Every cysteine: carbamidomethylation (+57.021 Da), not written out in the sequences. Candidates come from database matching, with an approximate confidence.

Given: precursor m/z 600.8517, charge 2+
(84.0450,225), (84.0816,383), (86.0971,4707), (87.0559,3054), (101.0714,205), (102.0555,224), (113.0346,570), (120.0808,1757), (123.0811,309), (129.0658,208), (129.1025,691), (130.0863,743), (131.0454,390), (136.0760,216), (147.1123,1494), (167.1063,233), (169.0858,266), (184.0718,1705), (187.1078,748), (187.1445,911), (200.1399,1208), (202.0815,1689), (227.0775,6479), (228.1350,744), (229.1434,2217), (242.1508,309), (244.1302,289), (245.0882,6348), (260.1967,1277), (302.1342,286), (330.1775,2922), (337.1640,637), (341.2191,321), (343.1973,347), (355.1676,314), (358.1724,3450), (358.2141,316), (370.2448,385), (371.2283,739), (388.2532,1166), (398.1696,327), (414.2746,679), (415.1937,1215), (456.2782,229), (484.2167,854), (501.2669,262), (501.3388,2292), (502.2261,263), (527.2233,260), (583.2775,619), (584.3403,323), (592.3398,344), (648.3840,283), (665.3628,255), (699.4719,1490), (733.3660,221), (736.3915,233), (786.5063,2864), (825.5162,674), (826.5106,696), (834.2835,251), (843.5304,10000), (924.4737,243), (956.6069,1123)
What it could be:
#1 (+43.01)-SNLGSVVLQLK: 99%
Calculated mass: 1199.6874 Da | Share of listed intensity explained: 81% | Bonds covered: 9 of 10 | Taxon: Homo sapiens | Observed mass: 1199.689 Da | Order not shown by the fragments: none
Matched peaks:
(84.0450,225) [imm(Q-NH3)], (84.0816,383) [imm(K-NH3)], (86.0971,4707) [imm(L/I)], (87.0559,3054) [imm(N)], (101.0714,205) [imm(Q)], (102.0555,224) [?], (113.0346,570) [?], (120.0808,1757) [?], (123.0811,309) [?], (129.0658,208) [?], (129.1025,691) [y1-H2O], (130.0863,743) [y1-NH3], (131.0454,390) [b1], (136.0760,216) [?], (147.1123,1494) [y1], (167.1063,233) [?], (169.0858,266) [?], (184.0718,1705) [?], (187.1078,748) [SV internal], (187.1445,911) [?], (200.1399,1208) [NL-CO internal], (202.0815,1689) [?], (227.0775,6479) [b2-H2O], (228.1350,744) [NL internal], (229.1434,2217) [?], (242.1508,309) [LQ internal], (244.1302,289) [GSV internal], (245.0882,6348) [b2], (260.1967,1277) [y2], (302.1342,286) [?], (330.1775,2922) [a3], (337.1640,637) [?], (341.2191,321) [VLQ internal], (343.1973,347) [GSVV internal], (355.1676,314) [?], (358.1724,3450) [b3], (358.2141,316) [?], (370.2448,385) [y3-H2O], (371.2283,739) [y3-NH3], (388.2532,1166) [y3], (398.1696,327) [b4-NH3], (414.2746,679) [?], (415.1937,1215) [b4], (456.2782,229) [?], (484.2167,854) [b5-H2O], (501.2669,262) [?], (501.3388,2292) [y4], (502.2261,263) [b5], (527.2233,260) [?], (583.2775,619) [b6-H2O], (584.3403,323) [?], (592.3398,344) [precursor-NH3(2+)], (648.3840,283) [?], (665.3628,255) [?], (699.4719,1490) [y6], (733.3660,221) [?], (736.3915,233) [?], (786.5063,2864) [y7], (825.5162,674) [y8-H2O], (826.5106,696) [y8-NH3], (834.2835,251) [?], (843.5304,10000) [y8], (924.4737,243) [b9-NH3], (956.6069,1123) [y9]

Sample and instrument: Sampled organism(s): Homo sapiens. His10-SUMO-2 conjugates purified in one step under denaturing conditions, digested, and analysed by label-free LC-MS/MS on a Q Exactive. Enzyme: trypsin. These are HCD spectra.